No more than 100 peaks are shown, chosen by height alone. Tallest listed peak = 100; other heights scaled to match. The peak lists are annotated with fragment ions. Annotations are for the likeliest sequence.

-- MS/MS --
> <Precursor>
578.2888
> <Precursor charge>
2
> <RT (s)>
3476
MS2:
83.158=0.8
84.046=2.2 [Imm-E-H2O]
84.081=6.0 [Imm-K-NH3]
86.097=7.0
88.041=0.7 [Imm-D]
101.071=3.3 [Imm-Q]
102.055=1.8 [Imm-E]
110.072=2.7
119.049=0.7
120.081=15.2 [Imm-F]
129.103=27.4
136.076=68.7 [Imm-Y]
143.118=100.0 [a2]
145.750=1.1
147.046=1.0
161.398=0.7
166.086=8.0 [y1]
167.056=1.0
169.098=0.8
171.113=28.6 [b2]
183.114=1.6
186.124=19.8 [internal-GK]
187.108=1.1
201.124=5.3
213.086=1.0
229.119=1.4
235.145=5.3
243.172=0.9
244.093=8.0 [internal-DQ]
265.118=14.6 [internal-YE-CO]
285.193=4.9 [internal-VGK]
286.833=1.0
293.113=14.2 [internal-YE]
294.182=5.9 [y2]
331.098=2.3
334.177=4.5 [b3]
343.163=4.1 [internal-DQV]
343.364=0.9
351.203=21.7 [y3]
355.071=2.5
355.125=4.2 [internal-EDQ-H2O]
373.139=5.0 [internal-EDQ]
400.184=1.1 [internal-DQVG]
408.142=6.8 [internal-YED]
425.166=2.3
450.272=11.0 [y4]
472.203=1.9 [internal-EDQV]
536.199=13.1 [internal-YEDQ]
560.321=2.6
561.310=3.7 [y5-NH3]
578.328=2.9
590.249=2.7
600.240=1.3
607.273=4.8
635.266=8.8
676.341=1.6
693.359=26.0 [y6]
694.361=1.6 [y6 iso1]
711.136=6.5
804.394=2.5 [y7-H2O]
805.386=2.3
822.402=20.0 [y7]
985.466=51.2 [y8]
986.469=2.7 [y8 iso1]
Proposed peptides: {"AVYEDQVGKF": 0.99}
PTMs: none | Molecular formula: C53H78N12O17 | Calculated monoisotopic mass: 1154.5608 Da | Precursor error: +2.0 ppm | Intensity explained: 83% | Cleavages seen: 7 of 9 | Source protein: ER membrane protein complex subunit 1 (EMC1, Q8N766)

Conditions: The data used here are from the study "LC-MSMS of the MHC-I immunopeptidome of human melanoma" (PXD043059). Sampled organism(s): Homo sapiens. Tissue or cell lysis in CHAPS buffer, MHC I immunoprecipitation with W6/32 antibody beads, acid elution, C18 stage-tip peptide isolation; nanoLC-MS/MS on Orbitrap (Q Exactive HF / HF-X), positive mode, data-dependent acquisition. Experimental condition: extract: MHC class I immunoprecipitated peptides. Enzyme: none (no digestion step).